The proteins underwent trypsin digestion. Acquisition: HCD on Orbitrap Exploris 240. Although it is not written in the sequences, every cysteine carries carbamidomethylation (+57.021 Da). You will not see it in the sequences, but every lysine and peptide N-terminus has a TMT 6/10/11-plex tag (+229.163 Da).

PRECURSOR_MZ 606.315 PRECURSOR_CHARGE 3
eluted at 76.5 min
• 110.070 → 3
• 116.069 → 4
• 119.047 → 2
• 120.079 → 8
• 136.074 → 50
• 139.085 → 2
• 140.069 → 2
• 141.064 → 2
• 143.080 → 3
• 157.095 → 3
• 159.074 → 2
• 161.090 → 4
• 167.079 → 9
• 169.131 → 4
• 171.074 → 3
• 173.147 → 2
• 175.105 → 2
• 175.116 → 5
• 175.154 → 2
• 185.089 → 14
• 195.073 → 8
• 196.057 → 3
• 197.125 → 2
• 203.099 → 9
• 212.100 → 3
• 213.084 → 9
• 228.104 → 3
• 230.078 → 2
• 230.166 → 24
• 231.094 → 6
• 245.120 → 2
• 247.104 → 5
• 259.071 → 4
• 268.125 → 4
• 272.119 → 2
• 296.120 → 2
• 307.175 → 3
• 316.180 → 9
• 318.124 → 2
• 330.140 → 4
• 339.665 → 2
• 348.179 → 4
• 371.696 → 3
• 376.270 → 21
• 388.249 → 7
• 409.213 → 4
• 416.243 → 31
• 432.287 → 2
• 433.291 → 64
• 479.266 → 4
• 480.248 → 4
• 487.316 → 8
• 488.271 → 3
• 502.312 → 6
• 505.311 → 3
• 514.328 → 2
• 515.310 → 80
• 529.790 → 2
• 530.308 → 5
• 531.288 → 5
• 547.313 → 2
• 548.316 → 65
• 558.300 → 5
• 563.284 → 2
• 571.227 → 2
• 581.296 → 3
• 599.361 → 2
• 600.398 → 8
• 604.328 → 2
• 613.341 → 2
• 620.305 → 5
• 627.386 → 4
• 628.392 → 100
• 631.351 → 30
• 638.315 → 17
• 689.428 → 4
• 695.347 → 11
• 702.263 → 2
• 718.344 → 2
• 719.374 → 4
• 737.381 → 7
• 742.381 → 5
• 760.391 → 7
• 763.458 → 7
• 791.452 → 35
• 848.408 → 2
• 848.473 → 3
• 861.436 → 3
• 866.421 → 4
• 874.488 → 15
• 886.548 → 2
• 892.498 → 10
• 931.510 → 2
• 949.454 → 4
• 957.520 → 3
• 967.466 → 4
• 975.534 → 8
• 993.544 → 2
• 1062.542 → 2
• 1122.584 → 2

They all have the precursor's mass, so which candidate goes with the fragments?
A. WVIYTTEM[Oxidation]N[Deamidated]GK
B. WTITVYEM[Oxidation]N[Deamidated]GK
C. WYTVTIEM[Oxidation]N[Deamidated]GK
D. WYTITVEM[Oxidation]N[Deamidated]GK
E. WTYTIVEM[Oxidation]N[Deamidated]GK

A = WVIYTTEM[Oxidation]N[Deamidated]GK. Matched b and y ions per candidate: 12 for A, 8 for B, 8 for C, 8 for D and 8 for E.

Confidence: near certain
Peaks accounted for: [(376.27, "y1 +K"), (433.29, "y2 +G"), (548.32, "y3 +N[Deamidated]"), (695.35, "y4 +M[Oxidation]"), (348.18, "y4(2+)"), (416.24, "b1 +W"), (515.31, "b2 +V"), (628.39, "b3 +I"), (791.45, "b4 +Y"), (892.50, "b5 +T"), (993.54, "b6 +T"), (1122.58, "b7 +E"), (530.31, "y3-H2O"), (531.29, "y3-NH3"), (631.35, "y4-CH4SO"), (316.18, "y4-CH4SO(2+)"), (339.67, "y4-NH3(2+)"), (760.39, "y5-CH4SO"), (861.44, "y6-CH4SO"), (874.49, "b5-H2O"), (975.53, "b6-H2O"), (388.25, "a1"), (487.32, "a2"), (600.40, "a3"), (763.46, "a4"), (175.11, "internal TT-CO"), (185.09, "internal TT-H2O"), (203.10, "internal TT"), (213.08, "internal TE-H2O"), (231.09, "internal TE"), (136.07, "imm(Y)"), (230.17, "intact tag")]